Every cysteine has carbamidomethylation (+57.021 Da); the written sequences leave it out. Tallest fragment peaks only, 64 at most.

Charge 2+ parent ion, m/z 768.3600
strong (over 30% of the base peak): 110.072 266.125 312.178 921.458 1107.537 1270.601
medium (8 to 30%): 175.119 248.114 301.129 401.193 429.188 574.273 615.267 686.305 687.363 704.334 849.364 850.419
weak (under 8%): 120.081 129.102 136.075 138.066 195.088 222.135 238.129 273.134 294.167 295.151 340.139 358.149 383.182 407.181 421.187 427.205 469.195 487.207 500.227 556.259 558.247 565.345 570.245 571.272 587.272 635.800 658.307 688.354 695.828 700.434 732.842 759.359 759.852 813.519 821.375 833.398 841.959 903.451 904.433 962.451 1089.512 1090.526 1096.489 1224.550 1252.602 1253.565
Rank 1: AGHYWAYIFDHR
Confidence: 99%
Modified residues: none
Theoretical neutral mass: 1534.7106 Da
Precursor mass error: -3.3 ppm
Matched intensity: 94%
Backbone bonds with an ion: 11 of 11
Protein match: Ubiquitin carboxyl-terminal hydrolase 25 (USP25, Q9UHP3)
Location: 605-616
Species: Homo sapiens
Order not fixed by the main ion series: none
Identified fragments: y2 at 312.178, b3 at 266.125, y8 at 1107.537, y7 at 921.458, y9 at 1270.601, H immonium at 110.072, b4 at 429.188, y6 at 850.419, a4 at 401.193, b6 at 686.305, y1 at 175.119, b3-H2O at 248.114, int. HY at 301.129, b5 at 615.267, y4 at 574.273, b7 at 849.364, y5 at 687.363, y10^2 at 704.334, int. HY-CO at 273.134, b8 at 962.451, a5 at 587.272, b10 at 1224.550, y2-H2O at 294.167, y3 at 427.205, a3 at 238.129, Y immonium at 136.075, precursor-NH3^2 at 759.852, precursor-H2O^2 at 759.359, y2-NH3 at 295.151, a7 at 821.375, int. YWA at 421.187, int. GHY at 358.149, int. HYWA at 558.247, a6 at 658.307, int. GH at 195.088, y6-NH3 at 833.398, y9^2 at 635.800, y9-NH3 at 1253.565, y11^2 at 732.842, y4-H2O at 556.259, y7-NH3 at 904.433, int. HYW at 487.207, y7-H2O at 903.451, F immonium at 120.081

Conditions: Organism(s): Homo sapiens. The data were collected using HCD fragmentation.